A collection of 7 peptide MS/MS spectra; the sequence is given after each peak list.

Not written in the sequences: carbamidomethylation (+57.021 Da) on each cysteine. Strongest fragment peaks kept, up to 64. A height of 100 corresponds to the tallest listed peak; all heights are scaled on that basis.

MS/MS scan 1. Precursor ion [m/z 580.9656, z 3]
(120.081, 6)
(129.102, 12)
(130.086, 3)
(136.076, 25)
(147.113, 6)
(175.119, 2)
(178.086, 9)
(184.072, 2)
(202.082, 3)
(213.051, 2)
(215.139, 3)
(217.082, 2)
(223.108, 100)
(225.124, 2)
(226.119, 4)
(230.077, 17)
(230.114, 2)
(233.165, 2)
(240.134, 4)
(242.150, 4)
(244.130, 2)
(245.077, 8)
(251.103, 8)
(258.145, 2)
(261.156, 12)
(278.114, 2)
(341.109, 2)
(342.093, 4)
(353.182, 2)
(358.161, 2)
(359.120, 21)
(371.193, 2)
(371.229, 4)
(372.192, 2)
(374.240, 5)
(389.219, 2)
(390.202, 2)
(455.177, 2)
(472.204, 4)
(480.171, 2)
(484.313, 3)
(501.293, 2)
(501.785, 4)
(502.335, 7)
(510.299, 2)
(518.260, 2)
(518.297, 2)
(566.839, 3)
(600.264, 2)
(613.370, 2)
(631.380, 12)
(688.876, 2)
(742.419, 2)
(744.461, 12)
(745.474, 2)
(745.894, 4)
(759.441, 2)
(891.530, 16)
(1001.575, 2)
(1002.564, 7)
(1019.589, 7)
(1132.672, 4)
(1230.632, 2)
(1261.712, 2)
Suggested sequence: SYNDELQFLEKINK 0.99
Chemical formula: C78H121N19O26 | Protein's organism: Homo sapiens
Peak identities:
(120.081, 6) <imm. F>
(129.102, 12) <y1-H2O>
(130.086, 3) <y1-NH3>
(136.076, 25) <imm. Y>
(147.113, 6) <y1>
(175.119, 2) <none>
(178.086, 9) <none>
(184.072, 2) <none>
(202.082, 3) <internal ND-CO>
(213.051, 2) <none>
(215.139, 3) <none>
(217.082, 2) <internal DE-CO>
(223.108, 100) <a2>
(225.124, 2) <none>
(226.119, 4) <none>
(230.077, 17) <internal ND>
(230.114, 2) <none>
(233.165, 2) <none>
(240.134, 4) <internal EK-H2O>
(242.150, 4) <internal LQ>
(244.130, 2) <y2-NH3>
(245.077, 8) <internal DE>
(251.103, 8) <b2>
(258.145, 2) <internal EK>
(261.156, 12) <y2>
(278.114, 2) <internal YN>
(341.109, 2) <internal NDE-H2O>
(342.093, 4) <none>
(353.182, 2) <internal ELQ-H2O>
(358.161, 2) <internal DEL>
(359.120, 21) <internal NDE>
(371.193, 2) <internal ELQ>
(371.229, 4) <internal LEK>
(372.192, 2) <internal FLE-H2O>
(374.240, 5) <y3>
(389.219, 2) <internal LQF>
(390.202, 2) <internal FLE>
(455.177, 2) <none>
(472.204, 4) <internal NDEL>
(480.171, 2) <b4>
(484.313, 3) <internal LEKI>
(501.293, 2) <y8-H2O^2>
(501.785, 4) <y8-NH3^2>
(502.335, 7) <y4>
(510.299, 2) <y8^2>
(518.260, 2) <internal ELQF>
(518.297, 2) <internal FLEK>
(566.839, 3) <y9^2>
(600.264, 2) <none>
(613.370, 2) <y5-H2O>
(631.380, 12) <y5>
(688.876, 2) <y11^2>
(742.419, 2) <none>
(744.461, 12) <y6>
(745.474, 2) <none>
(745.894, 4) <y12^2>
(759.441, 2) <none>
(891.530, 16) <y7>
(1001.575, 2) <y8-H2O>
(1002.564, 7) <y8-NH3>
(1019.589, 7) <y8>
(1132.672, 4) <y9>
(1230.632, 2) <none>
(1261.712, 2) <y10>

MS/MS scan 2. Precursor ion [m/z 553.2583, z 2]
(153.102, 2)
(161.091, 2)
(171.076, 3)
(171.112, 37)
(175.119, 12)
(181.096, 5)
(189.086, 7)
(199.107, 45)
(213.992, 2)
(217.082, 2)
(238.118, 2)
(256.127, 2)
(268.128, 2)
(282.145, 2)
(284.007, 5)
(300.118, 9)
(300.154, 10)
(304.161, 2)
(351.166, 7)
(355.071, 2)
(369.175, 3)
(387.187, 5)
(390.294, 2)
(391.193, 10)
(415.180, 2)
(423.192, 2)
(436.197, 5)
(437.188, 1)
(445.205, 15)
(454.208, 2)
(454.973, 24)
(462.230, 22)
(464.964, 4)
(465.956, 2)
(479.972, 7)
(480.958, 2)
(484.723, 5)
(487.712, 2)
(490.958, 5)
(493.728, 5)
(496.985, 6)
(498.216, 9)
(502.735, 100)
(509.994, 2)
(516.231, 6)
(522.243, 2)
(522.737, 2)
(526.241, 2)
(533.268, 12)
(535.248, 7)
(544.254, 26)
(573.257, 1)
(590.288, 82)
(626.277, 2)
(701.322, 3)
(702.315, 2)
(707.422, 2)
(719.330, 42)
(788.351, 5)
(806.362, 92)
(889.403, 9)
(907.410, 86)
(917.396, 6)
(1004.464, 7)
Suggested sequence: TPTSEGAASER 0.99
Chemical formula: C43H72N14O20 | Protein's organism: Homo sapiens
Peak identities:
(153.102, 2) <none>
(161.091, 2) <internal TS-CO>
(171.076, 3) <internal TS-H2O>
(171.112, 37) <a2>
(175.119, 12) <y1>
(181.096, 5) <b2-H2O>
(189.086, 7) <internal TS>
(199.107, 45) <b2>
(213.992, 2) <none>
(217.082, 2) <internal SE>
(238.118, 2) <none>
(256.127, 2) <none>
(268.128, 2) <none>
(282.145, 2) <b3-H2O>
(284.007, 5) <none>
(300.118, 9) <none>
(300.154, 10) <b3>
(304.161, 2) <y2>
(351.166, 7) <y7-H2O^2>
(355.071, 2) <none>
(369.175, 3) <b4-H2O>
(387.187, 5) <b4>
(390.294, 2) <none>
(391.193, 10) <y3>
(415.180, 2) <internal PTSE>
(423.192, 2) <none>
(436.197, 5) <none>
(437.188, 1) <none>
(445.205, 15) <y4-NH3>
(454.208, 2) <y9^2>
(454.973, 24) <none>
(462.230, 22) <y4>
(464.964, 4) <none>
(465.956, 2) <none>
(479.972, 7) <none>
(480.958, 2) <none>
(484.723, 5) <none>
(487.712, 2) <none>
(490.958, 5) <none>
(493.728, 5) <y10-H2O^2>
(496.985, 6) <none>
(498.216, 9) <b5-H2O>
(502.735, 100) <y10^2>
(509.994, 2) <none>
(516.231, 6) <b5>
(522.243, 2) <none>
(522.737, 2) <none>
(526.241, 2) <none>
(533.268, 12) <y5>
(535.248, 7) <none>
(544.254, 26) <p-H2O^2>
(573.257, 1) <none>
(590.288, 82) <y6>
(626.277, 2) <b7-H2O>
(701.322, 3) <y7-H2O>
(702.315, 2) <none>
(707.422, 2) <none>
(719.330, 42) <y7>
(788.351, 5) <y8-H2O>
(806.362, 92) <y8>
(889.403, 9) <y9-H2O>
(907.410, 86) <y9>
(917.396, 6) <none>
(1004.464, 7) <y10>

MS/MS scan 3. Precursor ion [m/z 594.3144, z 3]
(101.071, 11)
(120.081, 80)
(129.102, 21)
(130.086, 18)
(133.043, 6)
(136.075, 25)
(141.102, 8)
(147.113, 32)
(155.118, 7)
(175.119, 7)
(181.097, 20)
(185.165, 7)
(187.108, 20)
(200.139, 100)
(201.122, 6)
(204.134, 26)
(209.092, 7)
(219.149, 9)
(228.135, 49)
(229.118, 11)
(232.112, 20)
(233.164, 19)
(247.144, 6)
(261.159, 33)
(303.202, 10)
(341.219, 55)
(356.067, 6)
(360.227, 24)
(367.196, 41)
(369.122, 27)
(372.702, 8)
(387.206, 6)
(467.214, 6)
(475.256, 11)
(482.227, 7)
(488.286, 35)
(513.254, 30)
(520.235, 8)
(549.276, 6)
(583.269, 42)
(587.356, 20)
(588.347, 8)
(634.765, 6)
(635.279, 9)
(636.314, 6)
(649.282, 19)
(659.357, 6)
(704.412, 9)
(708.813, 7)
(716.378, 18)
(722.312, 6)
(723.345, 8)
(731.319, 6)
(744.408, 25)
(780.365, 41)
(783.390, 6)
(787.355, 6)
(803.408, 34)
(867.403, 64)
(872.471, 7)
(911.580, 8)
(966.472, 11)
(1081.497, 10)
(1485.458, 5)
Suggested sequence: NILFVIDVSGSM[+15.9949]WGVK 0.98
Chemical formula: C82H129N19O23S | Protein's organism: Homo sapiens
Peak identities:
(101.071, 11) <none>
(120.081, 80) <imm. F>
(129.102, 21) <y1-H2O>
(130.086, 18) <y1-NH3>
(133.043, 6) <none>
(136.075, 25) <none>
(141.102, 8) <none>
(147.113, 32) <y1>
(155.118, 7) <none>
(175.119, 7) <none>
(181.097, 20) <none>
(185.165, 7) <none>
(187.108, 20) <internal VS>
(200.139, 100) <a2>
(201.122, 6) <internal ID-CO>
(204.134, 26) <none>
(209.092, 7) <none>
(219.149, 9) <internal FV-CO>
(228.135, 49) <b2>
(229.118, 11) <internal ID>
(232.112, 20) <none>
(233.164, 19) <internal LF-CO>
(247.144, 6) <internal FV>
(261.159, 33) <internal LF>
(303.202, 10) <y3>
(341.219, 55) <b3>
(356.067, 6) <none>
(360.227, 24) <internal LFV>
(367.196, 41) <none>
(369.122, 27) <none>
(372.702, 8) <none>
(387.206, 6) <none>
(467.214, 6) <none>
(475.256, 11) <internal FVID>
(482.227, 7) <none>
(488.286, 35) <b4>
(513.254, 30) <none>
(520.235, 8) <none>
(549.276, 6) <none>
(583.269, 42) <none>
(587.356, 20) <b5>
(588.347, 8) <none>
(634.765, 6) <none>
(635.279, 9) <none>
(636.314, 6) <y5>
(649.282, 19) <none>
(659.357, 6) <none>
(704.412, 9) <none>
(708.813, 7) <none>
(716.378, 18) <none>
(722.312, 6) <none>
(723.345, 8) <y6>
(731.319, 6) <none>
(744.408, 25) <none>
(780.365, 41) <y7>
(783.390, 6) <none>
(787.355, 6) <none>
(803.408, 34) <y8-CH4SO>
(867.403, 64) <y8>
(872.471, 7) <none>
(911.580, 8) <none>
(966.472, 11) <y9>
(1081.497, 10) <y10>
(1485.458, 5) <none>

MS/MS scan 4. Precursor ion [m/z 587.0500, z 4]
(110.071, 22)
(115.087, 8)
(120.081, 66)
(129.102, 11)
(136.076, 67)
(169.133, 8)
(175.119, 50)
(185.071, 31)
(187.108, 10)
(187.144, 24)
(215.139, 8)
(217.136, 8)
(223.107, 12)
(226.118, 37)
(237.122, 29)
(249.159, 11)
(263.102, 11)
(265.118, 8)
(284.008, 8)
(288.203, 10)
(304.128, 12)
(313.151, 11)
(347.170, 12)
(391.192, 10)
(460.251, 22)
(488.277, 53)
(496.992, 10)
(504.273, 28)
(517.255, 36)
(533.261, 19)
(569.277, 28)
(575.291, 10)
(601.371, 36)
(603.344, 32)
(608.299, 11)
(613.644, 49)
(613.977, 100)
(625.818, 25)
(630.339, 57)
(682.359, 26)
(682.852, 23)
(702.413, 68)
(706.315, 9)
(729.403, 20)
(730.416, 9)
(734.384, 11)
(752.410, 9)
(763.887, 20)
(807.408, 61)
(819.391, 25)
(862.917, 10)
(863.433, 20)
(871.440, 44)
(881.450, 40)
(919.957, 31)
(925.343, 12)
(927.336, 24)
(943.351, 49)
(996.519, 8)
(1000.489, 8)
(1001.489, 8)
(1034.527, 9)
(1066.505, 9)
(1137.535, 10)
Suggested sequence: AGTYLPQSYLIHEHMVITDR with an M+1 precursor 0.90
Chemical formula: C105H162N28O31S | Protein's organism: Homo sapiens
Peak identities:
(110.071, 22) <imm. H>
(115.087, 8) <none>
(120.081, 66) <none>
(129.102, 11) <none>
(136.076, 67) <imm. Y>
(169.133, 8) <none>
(175.119, 50) <y1>
(185.071, 31) <none>
(187.108, 10) <none>
(187.144, 24) <none>
(215.139, 8) <none>
(217.136, 8) <none>
(223.107, 12) <none>
(226.118, 37) <none>
(237.122, 29) <none>
(249.159, 11) <none>
(263.102, 11) <none>
(265.118, 8) <none>
(284.008, 8) <none>
(288.203, 10) <none>
(304.128, 12) <none>
(313.151, 11) <internal PQS>
(347.170, 12) <none>
(391.192, 10) <y3>
(460.251, 22) <none>
(488.277, 53) <none>
(496.992, 10) <none>
(504.273, 28) <y4>
(517.255, 36) <none>
(533.261, 19) <none>
(569.277, 28) <y9^2>
(575.291, 10) <none>
(601.371, 36) <none>
(603.344, 32) <y5>
(608.299, 11) <none>
(613.644, 49) <y15^3>
(613.977, 100) <y15^3 iso1>
(625.818, 25) <y10^2>
(630.339, 57) <none>
(682.359, 26) <y11^2>
(682.852, 23) <none>
(702.413, 68) <none>
(706.315, 9) <none>
(729.403, 20) <none>
(730.416, 9) <none>
(734.384, 11) <y6>
(752.410, 9) <none>
(763.887, 20) <y12^2>
(807.408, 61) <y13^2>
(819.391, 25) <none>
(862.917, 10) <b15-NH3^2>
(863.433, 20) <none>
(871.440, 44) <y7>
(881.450, 40) <none>
(919.957, 31) <y15^2>
(925.343, 12) <none>
(927.336, 24) <none>
(943.351, 49) <none>
(996.519, 8) <none>
(1000.489, 8) <y8>
(1001.489, 8) <y8 iso1>
(1034.527, 9) <none>
(1066.505, 9) <none>
(1137.535, 10) <y9>

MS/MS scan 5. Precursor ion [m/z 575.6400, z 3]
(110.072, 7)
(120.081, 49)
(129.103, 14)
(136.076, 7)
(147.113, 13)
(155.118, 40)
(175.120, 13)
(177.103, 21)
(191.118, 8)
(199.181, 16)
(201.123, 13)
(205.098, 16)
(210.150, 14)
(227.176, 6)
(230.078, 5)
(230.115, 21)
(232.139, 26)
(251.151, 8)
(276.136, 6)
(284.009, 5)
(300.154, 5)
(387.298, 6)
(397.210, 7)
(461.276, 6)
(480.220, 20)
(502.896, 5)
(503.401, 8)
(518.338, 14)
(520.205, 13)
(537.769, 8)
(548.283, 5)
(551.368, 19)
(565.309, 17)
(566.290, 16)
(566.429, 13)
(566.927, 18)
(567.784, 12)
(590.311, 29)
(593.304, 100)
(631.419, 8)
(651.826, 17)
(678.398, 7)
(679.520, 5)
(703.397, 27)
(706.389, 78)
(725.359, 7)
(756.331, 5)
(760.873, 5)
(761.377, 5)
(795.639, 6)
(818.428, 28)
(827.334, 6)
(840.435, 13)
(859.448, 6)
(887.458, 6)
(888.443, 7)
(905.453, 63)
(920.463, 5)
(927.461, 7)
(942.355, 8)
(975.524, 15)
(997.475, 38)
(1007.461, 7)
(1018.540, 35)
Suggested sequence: LHDNLIISDLENTVK with an M+1 precursor 0.90
Chemical formula: C75H126N20O26 | Protein's organism: Homo sapiens
Peak identities:
(110.072, 7) <imm. H>
(120.081, 49) <none>
(129.103, 14) <y1-H2O>
(136.076, 7) <none>
(147.113, 13) <y1>
(155.118, 40) <none>
(175.120, 13) <none>
(177.103, 21) <none>
(191.118, 8) <none>
(199.181, 16) <internal LI-CO>
(201.123, 13) <internal IS>
(205.098, 16) <none>
(210.150, 14) <none>
(227.176, 6) <internal LI>
(230.078, 5) <internal DN>
(230.115, 21) <none>
(232.139, 26) <none>
(251.151, 8) <b2>
(276.136, 6) <none>
(284.009, 5) <none>
(300.154, 5) <none>
(387.298, 6) <none>
(397.210, 7) <none>
(461.276, 6) <y4>
(480.220, 20) <b4>
(502.896, 5) <none>
(503.401, 8) <none>
(518.338, 14) <none>
(520.205, 13) <none>
(537.769, 8) <none>
(548.283, 5) <none>
(551.368, 19) <none>
(565.309, 17) <a5>
(566.290, 16) <none>
(566.429, 13) <none>
(566.927, 18) <none>
(567.784, 12) <none>
(590.311, 29) <y5>
(593.304, 100) <b5>
(631.419, 8) <none>
(651.826, 17) <none>
(678.398, 7) <none>
(679.520, 5) <none>
(703.397, 27) <y6>
(706.389, 78) <b6>
(725.359, 7) <none>
(756.331, 5) <none>
(760.873, 5) <none>
(761.377, 5) <none>
(795.639, 6) <none>
(818.428, 28) <y7>
(827.334, 6) <none>
(840.435, 13) <none>
(859.448, 6) <none>
(887.458, 6) <none>
(888.443, 7) <none>
(905.453, 63) <y8>
(920.463, 5) <none>
(927.461, 7) <none>
(942.355, 8) <none>
(975.524, 15) <none>
(997.475, 38) <none>
(1007.461, 7) <none>
(1018.540, 35) <y9>

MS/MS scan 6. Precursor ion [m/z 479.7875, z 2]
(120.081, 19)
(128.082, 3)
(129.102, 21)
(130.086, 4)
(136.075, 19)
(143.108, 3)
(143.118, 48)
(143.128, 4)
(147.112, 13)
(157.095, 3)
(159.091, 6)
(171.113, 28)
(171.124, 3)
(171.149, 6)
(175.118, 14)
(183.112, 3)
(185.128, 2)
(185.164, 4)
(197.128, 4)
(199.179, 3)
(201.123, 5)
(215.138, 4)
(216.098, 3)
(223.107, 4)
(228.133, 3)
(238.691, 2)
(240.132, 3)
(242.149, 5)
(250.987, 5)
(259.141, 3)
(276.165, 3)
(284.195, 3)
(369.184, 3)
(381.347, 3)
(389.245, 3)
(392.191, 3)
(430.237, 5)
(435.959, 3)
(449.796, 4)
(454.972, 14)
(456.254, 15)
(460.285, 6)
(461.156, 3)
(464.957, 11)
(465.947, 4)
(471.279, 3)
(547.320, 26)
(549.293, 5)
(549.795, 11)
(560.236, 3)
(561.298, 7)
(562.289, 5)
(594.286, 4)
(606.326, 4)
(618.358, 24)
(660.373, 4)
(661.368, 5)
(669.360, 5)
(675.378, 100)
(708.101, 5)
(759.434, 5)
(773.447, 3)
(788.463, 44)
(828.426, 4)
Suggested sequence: GILGASALTR 0.99
Chemical formula: C41H75N13O13 | Protein's organism: Homo sapiens
Peak identities:
(120.081, 19) <none>
(128.082, 3) <none>
(129.102, 21) <none>
(130.086, 4) <none>
(136.075, 19) <none>
(143.108, 3) <none>
(143.118, 48) <a2>
(143.128, 4) <none>
(147.112, 13) <none>
(157.095, 3) <none>
(159.091, 6) <none>
(171.113, 28) <b2>
(171.124, 3) <none>
(171.149, 6) <none>
(175.118, 14) <y1>
(183.112, 3) <none>
(185.128, 2) <internal AL>
(185.164, 4) <none>
(197.128, 4) <internal LT-H2O>
(199.179, 3) <none>
(201.123, 5) <none>
(215.138, 4) <internal LT>
(216.098, 3) <internal GAS>
(223.107, 4) <none>
(228.133, 3) <none>
(238.691, 2) <none>
(240.132, 3) <none>
(242.149, 5) <internal LGA>
(250.987, 5) <none>
(259.141, 3) <y2-NH3>
(276.165, 3) <y2>
(284.195, 3) <b3>
(369.184, 3) <none>
(381.347, 3) <none>
(389.245, 3) <y3>
(392.191, 3) <none>
(430.237, 5) <none>
(435.959, 3) <none>
(449.796, 4) <none>
(454.972, 14) <none>
(456.254, 15) <none>
(460.285, 6) <y4>
(461.156, 3) <none>
(464.957, 11) <none>
(465.947, 4) <none>
(471.279, 3) <p-NH3^2>
(547.320, 26) <y5>
(549.293, 5) <none>
(549.795, 11) <none>
(560.236, 3) <none>
(561.298, 7) <none>
(562.289, 5) <none>
(594.286, 4) <none>
(606.326, 4) <none>
(618.358, 24) <y6>
(660.373, 4) <none>
(661.368, 5) <none>
(669.360, 5) <none>
(675.378, 100) <y7>
(708.101, 5) <none>
(759.434, 5) <none>
(773.447, 3) <none>
(788.463, 44) <y8>
(828.426, 4) <none>

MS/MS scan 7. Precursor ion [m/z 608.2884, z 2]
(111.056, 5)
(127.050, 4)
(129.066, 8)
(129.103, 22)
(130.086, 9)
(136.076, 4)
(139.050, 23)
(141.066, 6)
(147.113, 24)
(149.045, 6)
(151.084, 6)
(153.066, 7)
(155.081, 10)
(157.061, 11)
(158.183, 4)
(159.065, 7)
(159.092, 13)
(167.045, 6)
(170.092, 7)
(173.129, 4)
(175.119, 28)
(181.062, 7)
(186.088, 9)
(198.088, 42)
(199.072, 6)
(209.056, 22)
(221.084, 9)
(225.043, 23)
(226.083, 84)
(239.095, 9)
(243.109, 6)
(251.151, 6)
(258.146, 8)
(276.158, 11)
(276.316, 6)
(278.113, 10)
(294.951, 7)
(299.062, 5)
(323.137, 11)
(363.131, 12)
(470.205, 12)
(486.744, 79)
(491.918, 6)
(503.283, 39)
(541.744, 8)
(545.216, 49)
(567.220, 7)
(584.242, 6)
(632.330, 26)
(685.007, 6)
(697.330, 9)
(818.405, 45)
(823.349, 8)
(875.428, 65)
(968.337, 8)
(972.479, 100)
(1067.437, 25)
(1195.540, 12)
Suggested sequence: [+42.0106]-SNPGWENLEK 0.99
Chemical formula: C53H78N14O19 | Protein's organism: Homo sapiens
Peak identities:
(111.056, 5) <none>
(127.050, 4) <none>
(129.066, 8) <none>
(129.103, 22) <y1-H2O>
(130.086, 9) <y1-NH3>
(136.076, 4) <none>
(139.050, 23) <none>
(141.066, 6) <none>
(147.113, 24) <y1>
(149.045, 6) <none>
(151.084, 6) <none>
(153.066, 7) <none>
(155.081, 10) <internal PG>
(157.061, 11) <none>
(158.183, 4) <none>
(159.065, 7) <none>
(159.092, 13) <imm. W>
(167.045, 6) <none>
(170.092, 7) <none>
(173.129, 4) <none>
(175.119, 28) <none>
(181.062, 7) <none>
(186.088, 9) <none>
(198.088, 42) <none>
(199.072, 6) <none>
(209.056, 22) <none>
(221.084, 9) <none>
(225.043, 23) <none>
(226.083, 84) <b2-H2O>
(239.095, 9) <none>
(243.109, 6) <none>
(251.151, 6) <none>
(258.146, 8) <y2-H2O>
(276.158, 11) <y2>
(276.316, 6) <none>
(278.113, 10) <none>
(294.951, 7) <none>
(299.062, 5) <none>
(323.137, 11) <b3-H2O>
(363.131, 12) <none>
(470.205, 12) <internal PGWE>
(486.744, 79) <y8^2>
(491.918, 6) <none>
(503.283, 39) <y4>
(541.744, 8) <none>
(545.216, 49) <none>
(567.220, 7) <b5-NH3>
(584.242, 6) <b5>
(632.330, 26) <y5>
(685.007, 6) <none>
(697.330, 9) <internal PGWENL>
(818.405, 45) <y6>
(823.349, 8) <none>
(875.428, 65) <y7>
(968.337, 8) <none>
(972.479, 100) <y8>
(1067.437, 25) <none>
(1195.540, 12) <none>

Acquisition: Sample from Homo sapiens. Peptides were produced with trypsin as the protease. Ion dissociation was performed by HCD.